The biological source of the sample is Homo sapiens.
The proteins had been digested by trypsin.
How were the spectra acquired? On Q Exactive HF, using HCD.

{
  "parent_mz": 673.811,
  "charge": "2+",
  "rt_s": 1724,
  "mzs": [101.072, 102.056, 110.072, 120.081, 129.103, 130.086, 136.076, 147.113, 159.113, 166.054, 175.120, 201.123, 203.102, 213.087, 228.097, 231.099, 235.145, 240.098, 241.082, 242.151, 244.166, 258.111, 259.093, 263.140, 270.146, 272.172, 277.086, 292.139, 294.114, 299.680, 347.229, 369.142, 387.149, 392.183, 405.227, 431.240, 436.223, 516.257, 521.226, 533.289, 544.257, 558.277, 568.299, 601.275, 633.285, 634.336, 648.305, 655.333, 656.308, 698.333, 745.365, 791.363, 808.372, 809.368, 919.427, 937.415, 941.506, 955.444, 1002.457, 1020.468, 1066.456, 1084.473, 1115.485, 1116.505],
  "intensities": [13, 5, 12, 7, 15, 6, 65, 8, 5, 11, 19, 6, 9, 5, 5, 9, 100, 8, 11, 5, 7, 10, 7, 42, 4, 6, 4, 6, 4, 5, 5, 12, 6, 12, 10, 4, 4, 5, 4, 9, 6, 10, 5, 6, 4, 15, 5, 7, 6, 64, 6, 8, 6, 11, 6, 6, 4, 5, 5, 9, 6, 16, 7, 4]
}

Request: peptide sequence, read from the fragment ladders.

Charge 2+ and m/z 673.811 put the neutral mass of the precursor at 1345.607 Da.

Stepping through the y ions from the C-terminus, beginning from water plus a proton (19.018):
y1 166.054: +147.036 = M(+15.99)
y2 294.114: +128.060 = Q
y4 544.257: +250.143 = a gap that could be H + L/I
y5 601.275: +57.018 = G
y6 698.333: +97.058 = P
y8 955.444: +257.111 = a gap that could be A + W, or E + Q
y9 1084.473: +129.029 = E
Whole peptide (MH+) minus the last y ion: 262.14 = a gap that could be V + Y

b series (read from the N-terminus; start 1.007, a proton):
b2 263.140: +262.133 = a gap that could be V + Y
b3 392.183: +129.043 = E
b4 521.226: +129.043 = E

Between the cleavages of b 521.226 and y 698.333, by the precursor mass: 128.06 = Q

What the steps support is <262.133>EEQPG<250.143>QM[Oxidation]; they leave the rest open.

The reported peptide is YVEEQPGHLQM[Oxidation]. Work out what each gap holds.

YV weighs 262.132, for the gap of 262.133.
HL weighs 250.143, for the gap of 250.143.
Calculated mass 1345.597 Da; observed 1345.607 Da.

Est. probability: 99%
Fragment ions: {"235.145": "a2", "136.076": "Y immonium", "698.333": "y6", "263.140": "b2", "1084.473": "y9", "634.336": "y6-CH4SO", "101.072": "Q immonium", "110.072": "H immonium", "392.183": "b3", "166.054": "y1", "241.082": "int. EE-H2O", "809.368": "y7-NH3", "405.227": "int. PGHL", "258.111": "int. EQ", "533.289": "int. PGHLQ", "231.099": "int. EE-CO", "240.098": "int. EQ-H2O", "259.093": "int. EE", "1066.456": "y9-H2O", "544.257": "y4", "601.275": "y5", "292.139": "int. PGH", "937.415": "y8-H2O", "102.056": "E immonium", "242.151": "int. LQ", "955.444": "y8", "277.086": "y2-NH3", "521.226": "b4", "294.114": "y2"}